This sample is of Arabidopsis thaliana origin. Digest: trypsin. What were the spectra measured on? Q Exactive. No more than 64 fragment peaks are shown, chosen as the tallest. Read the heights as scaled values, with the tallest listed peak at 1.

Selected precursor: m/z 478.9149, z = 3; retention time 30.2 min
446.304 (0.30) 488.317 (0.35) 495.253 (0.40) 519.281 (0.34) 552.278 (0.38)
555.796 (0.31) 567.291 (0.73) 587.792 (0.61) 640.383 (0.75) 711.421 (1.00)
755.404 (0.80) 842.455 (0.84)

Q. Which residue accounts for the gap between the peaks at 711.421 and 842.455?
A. Between the peaks lies a gap of 131.034, matching methionine (M), for which the residue mass is 131.040.

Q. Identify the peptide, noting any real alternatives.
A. LFANM(ox)MAGHSLVK
Reliability: good, 85%
Other contenders: LFANMM(ox)AGHSLVK, speculative, 10%
Too few site-determining ions to place the modification firmly.

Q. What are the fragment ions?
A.
| m/z | ion |
|---|---|
| 446.304 | y4 |
| 495.253 | y9^2 |
| 552.278 | y10^2 |
| 555.796 | y11-CH4SO^2 |
| 587.792 | y11^2 |
| 640.383 | y6 |
| 711.421 | y7 |
| 842.455 | y8 |

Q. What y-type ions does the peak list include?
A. y4, y6, y7, y8, y9, y10 and y11.

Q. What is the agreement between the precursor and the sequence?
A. +4.8 ppm, based on a calculated m/z of 478.9126.